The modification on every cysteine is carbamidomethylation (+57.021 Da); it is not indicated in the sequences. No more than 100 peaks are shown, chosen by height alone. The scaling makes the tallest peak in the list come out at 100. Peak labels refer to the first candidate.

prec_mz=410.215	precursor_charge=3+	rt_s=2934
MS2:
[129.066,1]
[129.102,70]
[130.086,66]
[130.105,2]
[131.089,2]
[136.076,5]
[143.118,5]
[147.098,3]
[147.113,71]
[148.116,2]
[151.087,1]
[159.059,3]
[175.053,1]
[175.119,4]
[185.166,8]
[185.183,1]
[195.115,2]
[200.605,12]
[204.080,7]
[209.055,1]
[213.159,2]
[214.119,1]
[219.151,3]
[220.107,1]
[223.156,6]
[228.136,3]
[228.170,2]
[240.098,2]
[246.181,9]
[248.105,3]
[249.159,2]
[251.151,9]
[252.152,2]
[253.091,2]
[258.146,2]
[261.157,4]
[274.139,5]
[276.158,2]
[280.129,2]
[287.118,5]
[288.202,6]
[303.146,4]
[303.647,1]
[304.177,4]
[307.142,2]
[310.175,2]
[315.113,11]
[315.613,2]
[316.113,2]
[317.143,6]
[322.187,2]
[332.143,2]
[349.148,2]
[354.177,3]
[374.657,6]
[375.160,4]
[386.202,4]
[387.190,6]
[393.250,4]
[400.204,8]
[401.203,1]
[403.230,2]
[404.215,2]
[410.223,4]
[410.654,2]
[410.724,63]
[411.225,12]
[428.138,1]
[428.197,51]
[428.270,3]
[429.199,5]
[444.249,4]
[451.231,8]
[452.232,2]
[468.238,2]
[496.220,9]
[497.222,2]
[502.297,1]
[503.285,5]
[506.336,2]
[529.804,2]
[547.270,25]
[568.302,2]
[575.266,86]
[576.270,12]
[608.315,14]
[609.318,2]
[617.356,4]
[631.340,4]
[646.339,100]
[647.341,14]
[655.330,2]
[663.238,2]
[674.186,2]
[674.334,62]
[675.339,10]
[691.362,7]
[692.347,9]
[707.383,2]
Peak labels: y1 +K (147.113), y2 +E (276.158), y3 +Q (404.215), y4 +V (503.285), y6 +GA (631.340), b2 +HL (251.151), b3 +A (322.187), b4 +E (451.231), b6 +FG (655.330), y1-H2O (129.102), y1-NH3 (130.086), y2-H2O (258.146), y3-H2O (386.202), y3-NH3 (387.190), b3-H2O (304.177), b9-H2O++ (468.238), a2 (223.156), int GAV (228.136), y1-H2O isotope (130.105), y1-NH3 isotope (131.089), y1 isotope (148.116), b2 isotope (252.152), b4 isotope (452.232)
First choice: HLAEFGAVQEK (confidence 0.99)
Modified residues: none | Share of listed intensity explained: 29% | Bonds covered: 9 of 10 | Taxon: Bombyx mori | Residues the ladder does not order: H1-L2

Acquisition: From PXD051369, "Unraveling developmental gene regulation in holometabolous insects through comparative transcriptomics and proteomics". Taxon: Bombyx mori. Conditions of this sample: material: whole animal; time: egg, freshly laid (white); stage: egg. Enzyme used for proteolysis: trypsin. Instrument: Orbitrap Exploris 480, HCD.